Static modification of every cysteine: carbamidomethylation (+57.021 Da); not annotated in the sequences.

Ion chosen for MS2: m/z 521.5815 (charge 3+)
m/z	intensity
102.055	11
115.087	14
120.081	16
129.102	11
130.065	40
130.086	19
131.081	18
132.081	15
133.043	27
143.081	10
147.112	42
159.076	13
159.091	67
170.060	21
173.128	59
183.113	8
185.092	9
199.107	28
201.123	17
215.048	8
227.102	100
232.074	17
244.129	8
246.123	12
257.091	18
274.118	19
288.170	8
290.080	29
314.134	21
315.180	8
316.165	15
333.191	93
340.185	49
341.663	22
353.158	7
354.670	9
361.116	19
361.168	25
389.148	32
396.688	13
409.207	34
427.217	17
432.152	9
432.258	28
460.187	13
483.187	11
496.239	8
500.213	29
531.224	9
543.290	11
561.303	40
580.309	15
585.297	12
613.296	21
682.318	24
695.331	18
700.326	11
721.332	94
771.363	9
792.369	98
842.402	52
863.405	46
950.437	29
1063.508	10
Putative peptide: WSPELSAACEVWK (secure, 99%)
Modified residues: only the fixed ones
Chemical formula: C71H103N17O21S
Precursor mass error: -0.5 ppm
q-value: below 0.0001
Stretches of unproven order: W1-S2, P3-E4
Matched peaks: 102.06 [Imm-E], 115.09 [int. AA-CO], 129.10 [y(1)-H2O], 130.09 [y(1)-NH3], 131.08 [int. SA-CO], 133.04 [Imm-C(cam)], 143.08 [int. AA], 147.11 [y(1)], 159.08 [int. SA], 159.09 [Imm-W], 173.13 [int. LS-CO], 183.11 [int. LS-H2O], 185.09 [int. SP], 199.11 [int. PE-CO], 201.12 [int. LS], 227.10 [int. PE], 232.07 [int. AC], 246.12 [a(2)], 274.12 [b(2)], 290.08 [int. CE], 314.13 [int. SPE], 315.18 [y(2)-H2O], 316.17 [y(2)-NH3], 333.19 [y(2)], 340.19 [int. PEL], 353.16 [b(3)-H2O], 361.12 [int. ACE], 361.17 [y(5)²⁺], 389.15 [int. CEV], 396.69 [y(6)²⁺], 427.22 [int. SPEL], 432.15 [int. AACE], 432.26 [y(3)], 460.19 [int. ACEV], 500.21 [b(4)], 543.29 [y(4)-H2O], 561.30 [y(4)], 585.30 [a(5)], 613.30 [b(5)], 682.32 [b(6)-H2O], 700.33 [b(6)], 721.33 [y(5)], 771.36 [b(7)], 792.37 [y(6)], 842.40 [b(8)], 863.41 [y(7)], 950.44 [y(8)]

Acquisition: Material from Marchantia polymorpha was analysed. Sample conditions: run type: fraction series; material: thallus with rhizoids; pooled conditions: Tak-1, Tak-2, Mpfer-1, Mpmri-1; extract: strong cation exchange fractionation; fraction: SCX fraction 8. Enzyme used for proteolysis: trypsin. Tandem mass spectra were obtained on Q Exactive Plus by means of HCD fragmentation.